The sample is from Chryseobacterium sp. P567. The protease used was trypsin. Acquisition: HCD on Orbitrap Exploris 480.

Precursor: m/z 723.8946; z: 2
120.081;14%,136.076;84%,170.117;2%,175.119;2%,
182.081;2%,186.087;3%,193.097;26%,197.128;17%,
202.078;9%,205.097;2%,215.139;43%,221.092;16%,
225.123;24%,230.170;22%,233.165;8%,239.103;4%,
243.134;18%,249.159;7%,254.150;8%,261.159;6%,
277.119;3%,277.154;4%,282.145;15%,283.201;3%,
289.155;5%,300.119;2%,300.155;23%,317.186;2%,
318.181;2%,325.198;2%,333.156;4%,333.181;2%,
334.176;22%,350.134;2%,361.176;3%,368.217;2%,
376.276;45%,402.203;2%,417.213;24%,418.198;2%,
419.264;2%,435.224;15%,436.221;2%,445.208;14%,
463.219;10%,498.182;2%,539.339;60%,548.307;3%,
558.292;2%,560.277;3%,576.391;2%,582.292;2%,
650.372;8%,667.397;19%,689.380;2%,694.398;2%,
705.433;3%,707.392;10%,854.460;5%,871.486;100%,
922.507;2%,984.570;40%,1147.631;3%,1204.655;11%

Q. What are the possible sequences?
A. EIGYLFGQYK[TMT6plex] - 0.99

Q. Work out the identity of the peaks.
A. y5 (871.486); immonium Y (136.076); y2 (539.339); y1 (376.276); a2 (215.139); y6 (984.570); int GY-CO (193.097); b2-H2O (225.123); b3 (300.155); int IGY (334.176); whole tag (230.170); y3 (667.397); b2 (243.134); int GY (221.092); a4 (435.224); b3-H2O (282.145); b4-H2O (445.208); immonium F (120.081); y8 (1204.655); b4 (463.219); y4-NH3 (707.392); y3-NH3 (650.372); int LF-CO (233.165); int YL-CO (249.159); int LF (261.159); y5-NH3 (854.460); int FGQ (333.156); int YL (277.154); y7 (1147.631); int GQ (186.087); b5-H2O (558.292); int FG (205.097); int LFG (318.181)

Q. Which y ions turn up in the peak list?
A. y1, y2, y3, y5, y6, y7 and y8.

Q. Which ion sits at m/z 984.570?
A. m/z 984.570 is labelled y6, which refers to the last 6 residues (LFGQYK), charge 1+.

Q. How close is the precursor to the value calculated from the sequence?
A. A theoretical m/z of 723.8952 puts the error at -0.8 ppm.

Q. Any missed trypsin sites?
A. Zero missed sites.